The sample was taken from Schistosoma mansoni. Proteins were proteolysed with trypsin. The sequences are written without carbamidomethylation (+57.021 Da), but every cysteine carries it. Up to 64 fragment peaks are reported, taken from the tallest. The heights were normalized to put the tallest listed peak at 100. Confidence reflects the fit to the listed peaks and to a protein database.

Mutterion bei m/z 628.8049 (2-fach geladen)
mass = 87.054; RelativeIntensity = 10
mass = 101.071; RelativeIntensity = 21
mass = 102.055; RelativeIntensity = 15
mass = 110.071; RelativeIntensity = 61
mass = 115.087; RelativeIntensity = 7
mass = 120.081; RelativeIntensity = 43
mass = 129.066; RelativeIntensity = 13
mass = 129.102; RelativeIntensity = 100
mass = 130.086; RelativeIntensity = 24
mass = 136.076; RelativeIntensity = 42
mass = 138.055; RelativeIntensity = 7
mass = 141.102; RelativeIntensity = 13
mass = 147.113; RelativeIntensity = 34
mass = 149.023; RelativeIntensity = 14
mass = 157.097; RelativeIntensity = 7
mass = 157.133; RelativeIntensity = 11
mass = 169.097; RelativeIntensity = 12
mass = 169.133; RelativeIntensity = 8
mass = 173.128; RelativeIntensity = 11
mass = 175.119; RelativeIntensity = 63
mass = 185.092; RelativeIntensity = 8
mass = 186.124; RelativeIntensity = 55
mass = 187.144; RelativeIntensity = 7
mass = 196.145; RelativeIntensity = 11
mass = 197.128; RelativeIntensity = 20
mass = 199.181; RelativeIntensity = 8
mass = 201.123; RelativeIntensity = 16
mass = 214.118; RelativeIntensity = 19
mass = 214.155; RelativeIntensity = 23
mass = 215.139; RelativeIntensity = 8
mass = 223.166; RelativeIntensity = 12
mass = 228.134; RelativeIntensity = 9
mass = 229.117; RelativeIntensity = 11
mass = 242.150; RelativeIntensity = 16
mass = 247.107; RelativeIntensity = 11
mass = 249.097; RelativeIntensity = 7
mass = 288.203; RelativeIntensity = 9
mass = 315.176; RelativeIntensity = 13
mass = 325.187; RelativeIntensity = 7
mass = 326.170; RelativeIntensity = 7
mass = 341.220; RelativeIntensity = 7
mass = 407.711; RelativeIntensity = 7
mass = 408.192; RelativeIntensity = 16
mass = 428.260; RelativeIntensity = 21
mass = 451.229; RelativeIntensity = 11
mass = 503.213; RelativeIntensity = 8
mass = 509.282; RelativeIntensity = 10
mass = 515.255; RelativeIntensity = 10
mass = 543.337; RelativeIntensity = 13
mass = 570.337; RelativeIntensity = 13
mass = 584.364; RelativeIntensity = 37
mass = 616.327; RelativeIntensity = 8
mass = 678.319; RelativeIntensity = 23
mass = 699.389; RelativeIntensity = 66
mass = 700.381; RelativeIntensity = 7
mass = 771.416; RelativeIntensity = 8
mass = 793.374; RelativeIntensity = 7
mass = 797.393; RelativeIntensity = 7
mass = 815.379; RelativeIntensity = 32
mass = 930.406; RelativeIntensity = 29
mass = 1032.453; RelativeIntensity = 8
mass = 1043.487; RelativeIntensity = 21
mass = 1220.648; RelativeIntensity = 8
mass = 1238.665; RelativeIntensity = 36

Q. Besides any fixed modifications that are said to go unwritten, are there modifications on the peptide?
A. The answer is no.

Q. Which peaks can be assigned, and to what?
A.
87.054 a1
102.055 imm. E
110.071 imm. H
136.076 imm. Y
175.119 y1
186.124 a2
214.118 b2
408.192 y6 2+
515.255 y4
678.319 y5
815.379 y6
930.406 y7
1043.487 y8

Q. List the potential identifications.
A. NVIDHYENPR
Posterior probability: 99%

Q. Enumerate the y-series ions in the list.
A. y1, y4, y5, y6, y7 and y8.

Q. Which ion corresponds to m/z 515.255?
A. You are looking at y4 at m/z 515.255, which corresponds to the last 4 residues (ENPR), charge 1+.